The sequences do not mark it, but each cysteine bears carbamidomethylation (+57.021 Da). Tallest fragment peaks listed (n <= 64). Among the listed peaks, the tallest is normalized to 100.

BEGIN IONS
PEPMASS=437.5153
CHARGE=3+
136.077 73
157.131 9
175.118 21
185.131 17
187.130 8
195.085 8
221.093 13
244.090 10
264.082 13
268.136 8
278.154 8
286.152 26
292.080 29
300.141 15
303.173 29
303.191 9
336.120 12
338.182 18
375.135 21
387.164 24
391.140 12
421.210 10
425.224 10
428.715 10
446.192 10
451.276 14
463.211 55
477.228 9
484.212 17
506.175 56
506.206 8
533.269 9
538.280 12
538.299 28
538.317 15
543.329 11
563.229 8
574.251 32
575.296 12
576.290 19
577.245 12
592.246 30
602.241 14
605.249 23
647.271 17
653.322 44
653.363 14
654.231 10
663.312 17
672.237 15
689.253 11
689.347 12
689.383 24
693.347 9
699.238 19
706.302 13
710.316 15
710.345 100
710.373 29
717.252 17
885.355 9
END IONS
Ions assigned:
y1: 175.118
a2: 264.082
y2-NH3: 286.152
b2: 292.080
y2: 303.173
internal-CVD: 375.135
b3: 391.140
y3: 463.211
b4: 506.175
y4-H2O: 574.251
a5: 577.245
y4: 592.246
b5: 605.249
y5: 706.302
Peptide: MCVDVNECQR
Confidence: almost certain, 99%
Chemical formula: C49H83N17O19S3
Precursor mass error: +2.1 ppm
Matched intensity: 31%
Bond coverage: 8 of 9
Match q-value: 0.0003
Source protein: Fibulin-1 (FBLN1, P23142)
Protein positions: 396-405
Order not fixed by the main ion series: M1-C2

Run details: Sampled organism(s): Homo sapiens. Raw data were re-searched with three search engines and a combined score under target-decoy FDR control. Runs are repeated analyses of the same fibroblast line, with no experimental groups. The digestion used trypsin. Mass spectrometer: TripleTOF 5600.